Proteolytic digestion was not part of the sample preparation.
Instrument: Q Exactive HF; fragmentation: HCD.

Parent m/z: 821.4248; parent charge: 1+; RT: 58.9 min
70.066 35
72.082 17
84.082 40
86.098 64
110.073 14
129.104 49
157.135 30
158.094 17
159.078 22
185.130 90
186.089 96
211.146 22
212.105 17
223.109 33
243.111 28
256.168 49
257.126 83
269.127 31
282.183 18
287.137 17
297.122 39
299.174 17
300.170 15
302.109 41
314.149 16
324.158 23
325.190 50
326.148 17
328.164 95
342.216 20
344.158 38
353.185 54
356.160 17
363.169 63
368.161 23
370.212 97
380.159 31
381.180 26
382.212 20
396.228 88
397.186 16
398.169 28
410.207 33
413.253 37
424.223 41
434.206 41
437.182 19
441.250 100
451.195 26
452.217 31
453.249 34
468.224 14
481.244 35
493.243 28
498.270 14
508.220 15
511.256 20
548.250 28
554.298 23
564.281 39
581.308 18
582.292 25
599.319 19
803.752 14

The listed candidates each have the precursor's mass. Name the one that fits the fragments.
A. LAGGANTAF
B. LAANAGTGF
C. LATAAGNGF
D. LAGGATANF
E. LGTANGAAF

Answer: B, LAANAGTGF. The b and y ion matches total 4 for A, 10 for B, 3 for C, 4 for D and 0 for E.

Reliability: 0.99
Fragment assignments:
| m/z | ion |
|---|---|
| 86.10 | immonium L/I |
| 157.14 | a2 |
| 185.13 | b2 |
| 223.11 | y2 |
| 243.11 | int(NAG) |
| 256.17 | b3 |
| 257.13 | int(AAN) |
| 287.14 | int(AGTG) |
| 314.15 | int(ANAG) |
| 324.16 | y3 |
| 328.16 | int(AANA) |
| 342.22 | a4 |
| 344.16 | int(NAGT) |
| 353.19 | b4-NH3 |
| 363.17 | y4-H2O |
| 370.21 | b4 |
| 381.18 | y4 |
| 413.25 | a5 |
| 424.22 | b5-NH3 |
| 434.21 | y5-H2O |
| 441.25 | b5 |
| 452.22 | y5 |
| 481.24 | b6-NH3 |
| 498.27 | b6 |
| 548.25 | y6-H2O |
| 581.31 | b7-H2O |
| 582.29 | b7-NH3 |
| 599.32 | b7 |